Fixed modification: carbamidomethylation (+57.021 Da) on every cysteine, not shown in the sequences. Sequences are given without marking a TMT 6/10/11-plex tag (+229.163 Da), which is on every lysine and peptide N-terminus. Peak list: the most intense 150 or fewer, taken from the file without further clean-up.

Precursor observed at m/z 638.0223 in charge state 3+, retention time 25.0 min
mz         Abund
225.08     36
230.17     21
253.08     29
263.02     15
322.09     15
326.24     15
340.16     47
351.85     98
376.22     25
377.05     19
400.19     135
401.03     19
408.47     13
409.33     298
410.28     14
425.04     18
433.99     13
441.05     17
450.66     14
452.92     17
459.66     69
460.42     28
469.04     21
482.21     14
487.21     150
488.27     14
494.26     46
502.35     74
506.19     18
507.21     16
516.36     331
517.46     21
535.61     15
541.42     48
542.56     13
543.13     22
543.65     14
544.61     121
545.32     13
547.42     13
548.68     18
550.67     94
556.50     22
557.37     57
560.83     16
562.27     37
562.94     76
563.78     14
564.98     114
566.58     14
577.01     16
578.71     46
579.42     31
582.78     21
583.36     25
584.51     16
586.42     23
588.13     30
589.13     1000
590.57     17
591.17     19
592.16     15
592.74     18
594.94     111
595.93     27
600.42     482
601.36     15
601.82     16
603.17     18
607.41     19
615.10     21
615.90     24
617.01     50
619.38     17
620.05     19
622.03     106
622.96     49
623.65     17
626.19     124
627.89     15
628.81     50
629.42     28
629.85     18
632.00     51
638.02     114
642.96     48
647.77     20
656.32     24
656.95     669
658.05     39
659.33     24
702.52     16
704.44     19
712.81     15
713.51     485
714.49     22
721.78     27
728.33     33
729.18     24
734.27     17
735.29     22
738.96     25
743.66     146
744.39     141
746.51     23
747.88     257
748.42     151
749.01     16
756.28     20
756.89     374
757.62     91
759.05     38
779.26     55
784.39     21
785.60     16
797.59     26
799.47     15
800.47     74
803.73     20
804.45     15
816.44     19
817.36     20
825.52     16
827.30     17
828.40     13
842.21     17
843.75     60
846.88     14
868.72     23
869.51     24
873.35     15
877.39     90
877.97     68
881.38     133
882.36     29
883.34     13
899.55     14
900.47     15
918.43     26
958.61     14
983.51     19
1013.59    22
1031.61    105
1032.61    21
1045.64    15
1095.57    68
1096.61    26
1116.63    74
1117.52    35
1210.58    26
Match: KDDTIPAIISHDE (0.99)
Modified residues: only the fixed ones
Calculated mass: 1911.0355 Da
Bonds covered: 10 of 12
Protein: Methionine aminopeptidase (map, P0AE20)
Protein's organism: Escherichia coli
Measured neutral mass: 1911.045 Da
Residues the ladder does not order: K1-D2, A7-I8
Labelled peaks: {"351.85": "b2 2+", "400.19": "y3", "401.03": "y3 13C", "409.33": "b3 2+", "487.21": "y4", "488.27": "y4 13C", "516.36": "b5 2+", "550.67": "b11 3+", "564.98": "b6 2+", "589.13": "b12 3+", "600.42": "y5 or b7 2+", "656.95": "b8 2+", "713.51": "b9 2+ or y6", "747.88": "b10-H2O 2+", "756.89": "b10 2+", "784.39": "y7", "881.38": "y8", "882.36": "y8 13C", "918.43": "b4", "1013.59": "b5-H2O", "1031.61": "b5", "1032.61": "b5 13C", "1095.57": "y10", "1096.61": "y10 13C", "1210.58": "y11"}

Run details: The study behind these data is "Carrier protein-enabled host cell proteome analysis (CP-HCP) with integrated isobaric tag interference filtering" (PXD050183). The sample material stems from Escherichia coli. The study tests how a high-abundance recombinant protein (BSA) interferes with quantification of E. coli host cell proteins in TMT-multiplexed carrier-proteome experiments. It compares MS2 and MS3 (SPS with real-time search) acquisition methods and introduces an interference detection channel to flag co-isolation and co-fragmentation. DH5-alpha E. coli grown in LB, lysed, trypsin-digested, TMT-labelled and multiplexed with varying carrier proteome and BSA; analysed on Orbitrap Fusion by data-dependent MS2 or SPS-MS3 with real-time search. Experimental condition: strain: DH5-alpha; material: cell lysate digest; medium: LB broth. Proteolysis: trypsin. The spectra come from Orbitrap Fusion, and fragmentation was by CID. Expect fragment mass errors of up to 0.5 m/z.